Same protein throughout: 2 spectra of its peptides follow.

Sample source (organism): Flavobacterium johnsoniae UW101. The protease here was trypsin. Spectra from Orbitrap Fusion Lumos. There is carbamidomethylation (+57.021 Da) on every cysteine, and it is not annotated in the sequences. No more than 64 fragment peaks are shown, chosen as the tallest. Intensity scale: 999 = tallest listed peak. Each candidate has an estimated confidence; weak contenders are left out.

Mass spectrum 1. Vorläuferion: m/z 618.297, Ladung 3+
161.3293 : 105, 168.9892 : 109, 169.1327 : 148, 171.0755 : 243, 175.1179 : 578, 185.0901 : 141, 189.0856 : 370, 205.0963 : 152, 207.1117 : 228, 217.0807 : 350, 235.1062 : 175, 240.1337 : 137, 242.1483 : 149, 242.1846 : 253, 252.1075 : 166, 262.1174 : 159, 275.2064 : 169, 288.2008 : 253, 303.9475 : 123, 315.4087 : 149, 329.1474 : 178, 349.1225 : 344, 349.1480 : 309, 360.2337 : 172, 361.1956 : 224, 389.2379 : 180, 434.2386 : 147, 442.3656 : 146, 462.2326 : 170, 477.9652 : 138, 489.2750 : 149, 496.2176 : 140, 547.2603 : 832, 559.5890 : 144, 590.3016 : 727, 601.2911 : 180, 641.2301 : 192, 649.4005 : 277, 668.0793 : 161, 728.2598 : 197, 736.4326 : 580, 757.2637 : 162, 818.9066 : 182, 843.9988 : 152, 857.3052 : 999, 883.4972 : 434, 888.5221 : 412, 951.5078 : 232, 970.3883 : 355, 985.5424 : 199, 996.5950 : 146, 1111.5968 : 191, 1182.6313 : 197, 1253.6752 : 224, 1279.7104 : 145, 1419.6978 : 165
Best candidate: TDMN[Deamidated]HAGEIFSFNLKK (highly likely)
Annotated peaks:
y2 275.21
y5 649.40
y6 736.43
y7 883.50
y11 1253.68
y14^2+ 818.91
b2 217.08
b7 728.26
b8 857.31
b9 970.39
a2 189.09
int(SFN) 349.15
int(SFNL) 462.23
int(FSFN) 496.22

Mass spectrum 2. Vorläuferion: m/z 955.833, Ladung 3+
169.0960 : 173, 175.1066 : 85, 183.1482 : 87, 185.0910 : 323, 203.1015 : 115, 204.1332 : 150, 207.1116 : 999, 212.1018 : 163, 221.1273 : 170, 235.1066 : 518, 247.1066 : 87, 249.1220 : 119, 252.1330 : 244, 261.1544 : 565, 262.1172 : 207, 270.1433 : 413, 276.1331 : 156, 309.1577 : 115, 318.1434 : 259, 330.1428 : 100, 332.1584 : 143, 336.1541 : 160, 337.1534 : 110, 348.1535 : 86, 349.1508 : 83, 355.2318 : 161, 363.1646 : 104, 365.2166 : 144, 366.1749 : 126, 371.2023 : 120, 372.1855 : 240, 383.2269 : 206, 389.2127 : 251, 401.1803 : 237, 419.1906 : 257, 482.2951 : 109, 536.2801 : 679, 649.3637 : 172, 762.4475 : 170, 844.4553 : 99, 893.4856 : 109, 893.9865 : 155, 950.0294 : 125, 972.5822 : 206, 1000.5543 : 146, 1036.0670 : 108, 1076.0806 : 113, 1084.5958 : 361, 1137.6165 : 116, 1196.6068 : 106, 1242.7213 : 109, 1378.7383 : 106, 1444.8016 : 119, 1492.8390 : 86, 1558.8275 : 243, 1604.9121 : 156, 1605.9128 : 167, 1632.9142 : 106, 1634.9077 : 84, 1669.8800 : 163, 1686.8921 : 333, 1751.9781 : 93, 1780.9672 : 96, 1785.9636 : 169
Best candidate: AYTTFNPATLVQNW[Oxidation]NRPILIFQGGK (highly likely)
Annotated peaks:
y2 204.13
y3 261.15
y4 389.21
y5 536.28
y6 649.36
y7 762.45
y9 972.58
y11 1242.72
y12 1444.80
y13 1558.83
y14 1686.89
y15 1785.96
y15^2+ 893.49
y16^2+ 950.03
y17^2+ 1000.55
y18^2+ 1036.07
y19^2+ 1084.60
b2 235.11
b3 336.15
y4-H2O 371.20
y4-NH3 372.19
y14-NH3 1669.88
y19-NH3^2+ 1076.08
b3-H2O 318.14
b4-H2O 419.19
a2 207.11
int(PA) 169.10
int(TT-CO) 175.11
int(TT-H2O) 185.09
int(TT) 203.10
int(NP) 212.10
int(TF-CO) 221.13
int(TF) 249.12
int(PAT-H2O) 252.13
int(FN) 262.12
int(PAT) 270.14
int(FQ) 276.13
int(TFN) 363.16
int(PATL) 383.23
int(PATLV) 482.30
y15^2+ isotope 893.99

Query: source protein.
Peptidase S9, prolyl oligopeptidase active site domain protein (Fjoh_0636, A5FM97).

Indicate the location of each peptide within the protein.
TDMNHAGEIFSFNLKK (337-352), AYTTFNPATLVQNWNRPILIFQGGK (553-577).

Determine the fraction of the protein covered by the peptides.
Sequence coverage is 6% (41 of 633 residues).